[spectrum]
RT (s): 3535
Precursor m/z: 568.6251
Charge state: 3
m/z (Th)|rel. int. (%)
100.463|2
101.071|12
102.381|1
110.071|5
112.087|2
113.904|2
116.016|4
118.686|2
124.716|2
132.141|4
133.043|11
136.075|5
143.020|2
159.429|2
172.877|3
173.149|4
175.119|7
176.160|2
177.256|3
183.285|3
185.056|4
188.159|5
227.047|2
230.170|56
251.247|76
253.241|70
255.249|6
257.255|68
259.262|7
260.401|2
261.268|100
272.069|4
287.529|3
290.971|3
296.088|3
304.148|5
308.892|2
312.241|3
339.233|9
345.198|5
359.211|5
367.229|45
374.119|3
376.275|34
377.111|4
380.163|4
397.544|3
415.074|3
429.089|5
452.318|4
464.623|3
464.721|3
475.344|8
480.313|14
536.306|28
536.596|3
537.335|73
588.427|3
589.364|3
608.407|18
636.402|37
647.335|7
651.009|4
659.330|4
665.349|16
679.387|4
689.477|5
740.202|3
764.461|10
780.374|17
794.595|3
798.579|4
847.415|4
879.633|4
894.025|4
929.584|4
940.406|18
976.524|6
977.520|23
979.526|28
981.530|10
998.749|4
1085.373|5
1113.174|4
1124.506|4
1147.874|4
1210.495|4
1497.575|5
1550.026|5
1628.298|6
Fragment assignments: 376.28 y1, 536.31 y2, 665.35 y3, 780.37 y4, 940.41 y5, 367.23 b1, 480.31 b2, 537.34 b3, 636.40 b4, 764.46 b5, 647.34 y3-H2O, 339.23 a1, 452.32 a2, 608.41 a4, 101.07 Q immonium, 110.07 H immonium, 133.04 C(cam) immonium, 230.17 tag ion
Possible sequences: {"[TMT6plex]-HLGVQC[Carbamidomethyl]DEC[Carbamidomethyl]K[TMT6plex]": "99%"}
Chemical formula: C65[13C]8H120N18[15N]2O22S2; Monoisotopic mass: 1702.8537 Da; Precursor mass error: -0.1 ppm; Intensity explained: 40%; Cleavages seen: 9 of 9; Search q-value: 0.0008; Source protein: RING-type E3 ubiquitin transferase (MGAL_10B066650, A0A8B6ES16); Organism: Mytilus galloprovincialis

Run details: The sample was taken from Mytilus galloprovincialis. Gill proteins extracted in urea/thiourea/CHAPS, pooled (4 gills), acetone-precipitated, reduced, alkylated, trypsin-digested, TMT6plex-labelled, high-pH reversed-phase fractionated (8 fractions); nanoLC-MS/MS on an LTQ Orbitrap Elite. Sample details: run type: fraction series; material: gills; mixed conditions: control, solvent control (acetone) and TDCPP 10 µg/L at 7 and 28 days; extract: high pH reversed-phase peptide fraction; fraction: fraction 3. Digestion of the proteins employed trypsin. Recorded on LTQ Orbitrap Elite.